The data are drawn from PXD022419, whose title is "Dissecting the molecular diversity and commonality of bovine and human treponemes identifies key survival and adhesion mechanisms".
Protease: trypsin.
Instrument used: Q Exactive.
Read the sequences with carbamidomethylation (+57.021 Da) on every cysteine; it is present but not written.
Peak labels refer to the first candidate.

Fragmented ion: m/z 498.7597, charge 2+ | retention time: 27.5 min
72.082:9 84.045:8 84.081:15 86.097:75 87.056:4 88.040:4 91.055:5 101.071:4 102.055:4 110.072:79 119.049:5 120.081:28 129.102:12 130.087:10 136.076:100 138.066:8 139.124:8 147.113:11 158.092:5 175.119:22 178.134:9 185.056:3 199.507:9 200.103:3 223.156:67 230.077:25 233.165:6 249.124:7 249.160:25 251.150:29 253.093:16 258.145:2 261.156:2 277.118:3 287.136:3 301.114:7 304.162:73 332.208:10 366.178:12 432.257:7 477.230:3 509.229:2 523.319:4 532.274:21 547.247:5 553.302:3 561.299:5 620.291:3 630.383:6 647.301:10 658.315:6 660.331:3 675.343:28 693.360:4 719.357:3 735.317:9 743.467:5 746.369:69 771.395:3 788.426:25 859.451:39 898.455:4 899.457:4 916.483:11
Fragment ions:
175.119,y1 +R
304.162,y2 +E
532.274,y4 +ID
647.301,y5 +D
746.369,y6 +V
859.451,y7 +I
251.150,b2 +HI
693.360,b6
158.092,y1-NH3
287.136,y2-NH3
332.208,b3-H2O
675.343,b6-H2O
223.156,a2
72.082,imm V
84.045,imm E-H2O
86.097,imm L/I
88.040,imm D
102.055,imm E
110.072,imm H
Match: HIVDIDER
Reliability: 99%
Modified residues: none
Elemental formula: C42H69N13O15
Error: +1.2 ppm
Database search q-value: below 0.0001
Source protein: Uncharacterized protein (FUT82_02760, A0AAE6IRK2)
Residues: 98-105
Measured neutral mass: 995.505 Da
Probable co-eluting peptide: YLDNAQLNEERK (3+), giving y1 147.113, y3 432.257, y4 561.299, y6 788.426, y7 916.483